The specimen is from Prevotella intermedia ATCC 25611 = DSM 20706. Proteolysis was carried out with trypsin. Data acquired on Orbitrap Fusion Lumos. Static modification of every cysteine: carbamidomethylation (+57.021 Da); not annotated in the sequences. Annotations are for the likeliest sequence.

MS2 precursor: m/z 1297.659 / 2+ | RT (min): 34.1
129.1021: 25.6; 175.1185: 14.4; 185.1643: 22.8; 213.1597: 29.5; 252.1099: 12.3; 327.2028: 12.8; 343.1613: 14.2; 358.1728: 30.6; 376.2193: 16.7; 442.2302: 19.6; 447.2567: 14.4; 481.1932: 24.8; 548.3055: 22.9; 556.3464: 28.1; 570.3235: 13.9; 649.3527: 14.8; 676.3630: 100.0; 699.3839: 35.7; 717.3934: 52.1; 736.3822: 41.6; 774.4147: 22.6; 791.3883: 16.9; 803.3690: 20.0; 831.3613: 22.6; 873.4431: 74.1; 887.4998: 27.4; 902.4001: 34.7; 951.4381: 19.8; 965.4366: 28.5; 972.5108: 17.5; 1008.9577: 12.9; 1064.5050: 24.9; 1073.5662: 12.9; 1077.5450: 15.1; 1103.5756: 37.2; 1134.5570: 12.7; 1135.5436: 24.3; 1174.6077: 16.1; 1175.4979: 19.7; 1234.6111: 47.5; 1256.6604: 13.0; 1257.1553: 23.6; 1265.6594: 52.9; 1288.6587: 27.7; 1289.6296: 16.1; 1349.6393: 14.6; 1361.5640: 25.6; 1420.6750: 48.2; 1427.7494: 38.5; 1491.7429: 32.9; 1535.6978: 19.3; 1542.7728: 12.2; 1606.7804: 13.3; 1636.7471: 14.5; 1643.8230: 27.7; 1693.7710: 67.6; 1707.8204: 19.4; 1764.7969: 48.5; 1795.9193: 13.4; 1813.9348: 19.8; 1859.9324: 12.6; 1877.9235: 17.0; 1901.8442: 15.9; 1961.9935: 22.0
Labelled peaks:
m/z 873.4431: y8
m/z 1265.6594: prec-CH4SO^2+
m/z 717.3934: b6
m/z 736.3822: y7
m/z 1427.7494: y14-CH4SO
m/z 1103.5756: b10
m/z 699.3839: b6-H2O
m/z 1491.7429: y14
m/z 358.1728: int. NDK
m/z 213.1597: b2
m/z 1643.8230: y16-CH4SO
m/z 1288.6587: prec-H2O^2+
m/z 887.4998: b8
m/z 129.1021: y1-H2O
m/z 548.3055: y5
m/z 185.1643: a2
m/z 774.4147: b7
m/z 1813.9348: y18-CH4SO
m/z 442.2302: b4
m/z 1707.8204: y16
m/z 972.5108: y9
m/z 1877.9235: y18
m/z 376.2193: y3
m/z 1174.6077: y11
m/z 649.3527: y6
m/z 447.2567: y4
m/z 343.1613: int. LND
m/z 570.3235: b5
m/z 1606.7804: y15
m/z 1256.6604: b12-NH3
m/z 1073.5662: y10
m/z 327.2028: b3
m/z 1134.5570: y21^2+
m/z 1859.9324: y18-H2O
m/z 1542.7728: y15-CH4SO
Possible peptides:
- VLNDKFGITDGLM[Oxidation]TTVHSTTATQK - confident, 99%
Share of listed intensity explained: 52% | Cleavages seen: 18 of 23 | Precursor neutral mass: 2593.303 Da | Residues the ladder does not order: V1-L2, G11-M13, T22-K24